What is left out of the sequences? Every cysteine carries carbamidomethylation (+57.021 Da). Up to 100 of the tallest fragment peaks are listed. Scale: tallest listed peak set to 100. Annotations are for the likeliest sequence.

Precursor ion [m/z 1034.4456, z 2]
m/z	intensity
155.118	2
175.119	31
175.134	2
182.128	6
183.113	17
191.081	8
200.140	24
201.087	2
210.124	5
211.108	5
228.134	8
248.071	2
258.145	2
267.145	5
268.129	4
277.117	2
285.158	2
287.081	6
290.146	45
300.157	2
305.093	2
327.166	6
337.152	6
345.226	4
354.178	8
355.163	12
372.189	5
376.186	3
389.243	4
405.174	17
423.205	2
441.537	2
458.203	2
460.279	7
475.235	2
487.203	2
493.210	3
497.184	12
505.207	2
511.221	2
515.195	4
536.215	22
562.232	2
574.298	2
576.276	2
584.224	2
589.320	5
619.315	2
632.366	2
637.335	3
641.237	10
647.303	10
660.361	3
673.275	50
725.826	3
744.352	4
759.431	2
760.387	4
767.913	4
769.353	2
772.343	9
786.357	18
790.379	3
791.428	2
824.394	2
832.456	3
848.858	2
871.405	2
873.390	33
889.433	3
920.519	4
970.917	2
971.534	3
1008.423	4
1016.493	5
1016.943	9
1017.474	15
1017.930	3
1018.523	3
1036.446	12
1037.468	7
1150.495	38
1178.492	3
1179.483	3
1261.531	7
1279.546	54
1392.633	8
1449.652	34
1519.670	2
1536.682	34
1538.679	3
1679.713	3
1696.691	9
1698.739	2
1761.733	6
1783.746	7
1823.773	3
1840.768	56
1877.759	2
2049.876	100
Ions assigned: 175.119 = y1, 290.146 = y2, 405.174 = y3, 536.215 = y4, 673.275 = y5, 786.357 = y6, 873.390 = y7, 1036.446 = y8, 1150.495 = y9, 1279.546 = y10, 1392.633 = y11, 1449.652 = y12, 1536.682 = y13, 1696.691 = y14, 848.858 = y14++, 1783.746 = y15, 1840.768 = y16, 228.134 = b2, 285.158 = b3, 372.189 = b4, 1261.531 = y10-H2O, 1519.670 = y13-NH3, 210.124 = b2-H2O, 211.108 = b2-NH3, 267.145 = b3-H2O, 268.129 = b3-NH3, 354.178 = b4-H2O, 355.163 = b4-NH3, 515.195 = b5-NH3, 1178.492 = b11-NH3, 1761.733 = b16-NH3, 200.140 = a2, 248.071 = int. SC, 258.145 = int. SGI, 287.081 = int. GSC-H2O, 300.157 = int. GIE, 305.093 = int. GSC
Top hit: QVGSCSGIENYSLHMDDR
Reliability: almost certain
Competing matches: none
Mods: only the fixed ones | Elemental formula: C83H130N26O32S2 | Theoretical neutral mass: 2066.8786 Da | Backbone bonds with an ion: 16 of 17 | Source protein: UvrABC system protein B (uvrB, A0ABY3Z926) | Location: 336-353 | Organism: Streptomyces rimosus | Order not fixed by the main ion series: Q1-V2

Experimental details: The sample was obtained from Streptomyces rimosus subsp. rimosus. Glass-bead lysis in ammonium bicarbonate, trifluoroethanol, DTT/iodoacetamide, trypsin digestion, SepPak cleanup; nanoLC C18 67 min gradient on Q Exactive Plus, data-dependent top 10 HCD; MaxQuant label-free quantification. The sample: material: cells. Digestion enzyme: trypsin. Fragments with a clear isotope pattern were recalculated as singly charged ions.